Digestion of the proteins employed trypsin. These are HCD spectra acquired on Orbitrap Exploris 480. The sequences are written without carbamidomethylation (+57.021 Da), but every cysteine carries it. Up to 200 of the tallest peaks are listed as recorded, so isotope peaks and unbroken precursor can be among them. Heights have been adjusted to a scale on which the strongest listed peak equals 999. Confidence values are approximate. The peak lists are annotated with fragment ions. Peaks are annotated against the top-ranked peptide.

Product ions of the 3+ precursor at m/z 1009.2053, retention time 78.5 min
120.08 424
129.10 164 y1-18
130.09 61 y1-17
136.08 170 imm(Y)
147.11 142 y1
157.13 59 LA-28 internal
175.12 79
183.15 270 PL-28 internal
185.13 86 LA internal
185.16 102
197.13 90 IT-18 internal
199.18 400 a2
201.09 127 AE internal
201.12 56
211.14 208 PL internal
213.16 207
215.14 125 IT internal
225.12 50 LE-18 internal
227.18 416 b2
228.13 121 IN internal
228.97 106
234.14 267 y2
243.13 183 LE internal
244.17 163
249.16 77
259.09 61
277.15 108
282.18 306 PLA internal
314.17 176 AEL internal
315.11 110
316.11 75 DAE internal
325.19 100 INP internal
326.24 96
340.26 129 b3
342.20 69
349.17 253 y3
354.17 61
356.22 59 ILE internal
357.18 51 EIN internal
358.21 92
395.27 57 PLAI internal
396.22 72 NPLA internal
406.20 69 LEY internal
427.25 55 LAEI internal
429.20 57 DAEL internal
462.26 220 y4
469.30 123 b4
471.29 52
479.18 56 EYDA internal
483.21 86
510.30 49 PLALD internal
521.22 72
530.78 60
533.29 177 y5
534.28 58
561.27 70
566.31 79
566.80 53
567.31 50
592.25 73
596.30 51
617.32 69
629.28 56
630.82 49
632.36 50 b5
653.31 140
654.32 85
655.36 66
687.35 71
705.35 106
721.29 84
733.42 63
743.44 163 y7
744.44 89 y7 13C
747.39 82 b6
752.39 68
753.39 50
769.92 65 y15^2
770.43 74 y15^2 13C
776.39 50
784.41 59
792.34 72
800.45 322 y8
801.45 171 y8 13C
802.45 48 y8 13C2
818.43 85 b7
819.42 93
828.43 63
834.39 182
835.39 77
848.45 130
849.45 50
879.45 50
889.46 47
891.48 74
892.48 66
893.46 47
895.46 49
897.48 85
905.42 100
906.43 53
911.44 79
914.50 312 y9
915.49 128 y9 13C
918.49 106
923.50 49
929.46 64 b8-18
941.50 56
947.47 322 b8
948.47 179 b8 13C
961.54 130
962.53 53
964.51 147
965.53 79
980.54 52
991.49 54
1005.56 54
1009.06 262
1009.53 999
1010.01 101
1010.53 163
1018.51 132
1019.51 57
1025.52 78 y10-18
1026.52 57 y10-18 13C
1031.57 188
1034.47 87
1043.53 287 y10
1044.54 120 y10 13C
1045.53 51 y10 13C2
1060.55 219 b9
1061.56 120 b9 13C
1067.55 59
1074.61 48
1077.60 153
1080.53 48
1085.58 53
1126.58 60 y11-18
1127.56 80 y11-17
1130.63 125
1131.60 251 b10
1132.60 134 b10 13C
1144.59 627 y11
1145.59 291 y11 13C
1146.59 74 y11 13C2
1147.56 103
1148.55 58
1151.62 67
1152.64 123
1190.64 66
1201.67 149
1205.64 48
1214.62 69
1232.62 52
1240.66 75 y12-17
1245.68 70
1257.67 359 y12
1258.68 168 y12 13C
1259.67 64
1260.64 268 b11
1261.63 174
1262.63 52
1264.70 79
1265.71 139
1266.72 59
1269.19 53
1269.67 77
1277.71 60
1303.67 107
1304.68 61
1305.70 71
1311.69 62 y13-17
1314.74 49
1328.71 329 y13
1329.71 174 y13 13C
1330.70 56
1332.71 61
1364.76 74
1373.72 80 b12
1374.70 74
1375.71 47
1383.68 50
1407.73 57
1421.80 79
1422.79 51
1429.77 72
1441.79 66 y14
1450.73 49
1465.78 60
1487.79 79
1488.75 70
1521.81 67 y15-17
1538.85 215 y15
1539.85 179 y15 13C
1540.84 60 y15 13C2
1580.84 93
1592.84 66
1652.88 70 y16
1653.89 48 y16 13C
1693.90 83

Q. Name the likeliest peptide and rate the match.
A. LILEYDAELAEINPLAITENGPLALDSK 0.99

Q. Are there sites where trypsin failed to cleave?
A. The peptide contains none.

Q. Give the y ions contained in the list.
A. y1, y2, y3, y4, y5, y7, y8, y9, y10, y11, y12, y13, y14, y15 and y16.

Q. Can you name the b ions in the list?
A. b2, b3, b4, b5, b6, b7, b8, b9, b10, b11 and b12.